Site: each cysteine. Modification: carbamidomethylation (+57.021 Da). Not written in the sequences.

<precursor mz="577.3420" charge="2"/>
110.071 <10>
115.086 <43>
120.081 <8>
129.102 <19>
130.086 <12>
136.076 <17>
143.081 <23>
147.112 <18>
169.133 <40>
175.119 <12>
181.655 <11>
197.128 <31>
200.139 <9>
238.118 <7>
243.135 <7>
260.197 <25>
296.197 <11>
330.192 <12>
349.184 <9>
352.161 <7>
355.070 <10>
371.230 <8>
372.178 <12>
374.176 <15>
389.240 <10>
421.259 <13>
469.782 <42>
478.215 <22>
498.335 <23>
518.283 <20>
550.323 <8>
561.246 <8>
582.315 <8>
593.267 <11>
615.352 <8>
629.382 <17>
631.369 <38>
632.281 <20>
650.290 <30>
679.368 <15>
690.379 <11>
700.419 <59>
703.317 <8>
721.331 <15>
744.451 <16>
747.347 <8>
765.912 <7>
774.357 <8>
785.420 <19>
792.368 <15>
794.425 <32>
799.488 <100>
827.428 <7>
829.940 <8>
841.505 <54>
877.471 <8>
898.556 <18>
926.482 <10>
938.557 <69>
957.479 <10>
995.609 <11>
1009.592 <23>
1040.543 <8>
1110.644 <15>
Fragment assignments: y(1) +R = 175.119 | y(5) = 629.382 | y(6) +A = 700.419 | y(7) +V = 799.488 | y(8) +V = 898.556 | y(9) +P = 995.609 | b(3)-18 = 238.118 | int PVV = 296.197
Putative peptide: GTPVVAMPLLR
Probability correct: 99%
Modifications: none; Calculated mass: 1152.6689 Da; Explained intensity: 19%; Backbone bonds with an ion: 6 of 10; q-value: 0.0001; Protein: Possible dehydrogenase (Rv3726, O69693); Taxon: Mycobacterium tuberculosis; Observed mass: 1152.669 Da
Another precursor seems to contribute: AAGPADHTAPPIIEELK, charge 3, m/z 577.31; its peaks: b(2) = 143.081 | y(1) = 147.112 | y(2) = 260.197 | y(3) = 389.240 | y(4) = 518.283 | y(5) = 631.369 | b(8) = 721.331 | y(6) = 744.451 | b(9) = 792.368 | y(7) = 841.505 | y(8) = 938.557 | y(9) = 1009.592 | y(10) = 1110.644

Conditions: Material from Mycobacterium tuberculosis H37Rv was analysed. Digest: trypsin. Measured on Orbitrap Eclipse.